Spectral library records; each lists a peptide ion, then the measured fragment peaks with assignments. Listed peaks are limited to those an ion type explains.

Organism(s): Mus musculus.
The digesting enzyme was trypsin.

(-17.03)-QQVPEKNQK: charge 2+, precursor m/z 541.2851
743.40   100 "y6"
372.21   76 "y6^2"
240.10   58 "b2"
129.10   32 "y1-H2O"
275.17   26 "y2"
147.11   17 "y1"
212.10   16 "a2"
517.31   12 "y4"
Conf.: 99%

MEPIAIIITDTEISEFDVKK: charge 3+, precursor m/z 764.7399
282.18   100 "PIA internal"
233.10   92 "a2"
852.44   81 "y7"
395.26   81 "PIAI internal"
120.08   67 "Imm-F"
261.09   65 "b2"
129.10   64 "y1-H2O"
1411.69   64 "y12"
508.35   50 "PIAII internal"
298.21   48 "IAI internal"
104.05   41 "Imm-M"
147.11   37 "y1"
965.53   37 "y8"
1310.63   33 "y11"
1524.78   33 "y13"
471.23   32 "b4"
102.06   29 "Imm-E"
358.14   27 "b3"
911.50   25 "y16^2"
275.21   23 "y2"
1195.61   22 "y10"
621.43   21 "PIAIII internal"
762.89   20 "y13^2"
453.22   19 "b4-H2O"
819.44   19 "y14^2"
1094.58   18 "y9"
1637.86   18 "y14"
374.28   18 "y3"
706.35   18 "y12^2"
443.23   16 "a4"
636.37   14 "y5"
130.09   14 "y1-NH3"
598.31   13 "y10^2"
489.30   11 "y4"
1016.57   11 "y18^2"
411.30   11 "IAII internal"
875.98   10 "y15^2"
330.17   10 "ITD internal"
678.04   9 "y18^3"
902.48   9 "y16-H2O^2"
Conf.: 99%

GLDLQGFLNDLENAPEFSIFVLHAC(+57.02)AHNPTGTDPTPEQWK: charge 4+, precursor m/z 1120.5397
885.45   100 "y7"
286.14   82 "b3"
1490.20   47 "y26^2"
687.35   42 "y5"
1356.64   34 "y12"
371.23   25 "a4"
399.22   25 "b4"
120.08   23 "Imm-F"
343.16   21 "LND internal"
1023.96   20 "y18^2"
1583.24   19 "y28^2 isotope"
993.80   18 "y26^3"
171.11   18 "b2"
201.12   17 "SI internal"
1203.58   17 "y21^2"
227.10   16 "PE internal"
731.37   16 "b7"
143.12   16 "a2"
1304.13   15 "y23^2 isotope"
229.12   14 "LD internal"
472.20   14 "NDLE internal"
414.20   13 "DLQG internal"
242.15   13 "LQ internal"
1080.49   12 "y19^2"
357.18   12 "DLQ internal"
1377.66   12 "y24^2 isotope"
1158.54   12 "y10"
527.28   11 "b5"
1481.70   11 "y26-NH3^2"
205.10   10 "GF internal"
333.19   9 "y2"
374.17   9 "PEF internal"
1130.04   9 "y20^2"
1303.63   9 "y23^2"
678.82   8 "y12^2"
230.08   8 "ND internal"
1000.47   8 "y8"
1525.72   8 "y27^2"
355.16   8 "PEQ internal"
1470.68   8 "y13"
1582.74   8 "y28^2"
770.37   8 "y6-H2O"
1017.48   8 "y27^3"
955.43   8 "y17^2"
713.36   7 "b7-H2O"
333.15   7 "QGF internal"
844.45   7 "b8"
714.35   7 "b7-NH3"
771.36   6 "y6-NH3"
199.11   6 "PT internal"
510.26   6 "b5-NH3"
1647.26   6 "y29^2"
584.30   6 "b6"
1073.52   6 "b10"
159.09   6 "Imm-W"
110.07   6 "Imm-H"
228.13   6 "LN internal"
1377.16   6 "y24^2"
867.43   5 "y7-H2O"
490.23   5 "FLND internal"
129.10   5 "y1-H2O"
1500.73   5 "b14"
721.35   5 "PEFSIF internal"
101.07   5 "Imm-Q"
Conf.: 99%

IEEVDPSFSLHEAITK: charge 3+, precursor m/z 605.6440
215.14   100 "a2"
120.08   84 "Imm-F"
129.10   66 "y1-H2O"
615.33   65 "y11^2"
243.13   55 "b2"
1229.65   31 "y11"
110.07   30 "Imm-H"
147.11   23 "y1"
1117.54   23 "b10"
272.16   22 "y5-H2O^2"
248.16   20 "y2"
898.50   19 "y8"
698.38   18 "y6"
130.09   16 "y1-NH3"
672.84   15 "y12^2"
102.06   14 "Imm-E"
372.18   13 "b3"
1045.56   12 "y9"
811.46   8 "y7"
432.28   7 "y4"
Conf.: 99%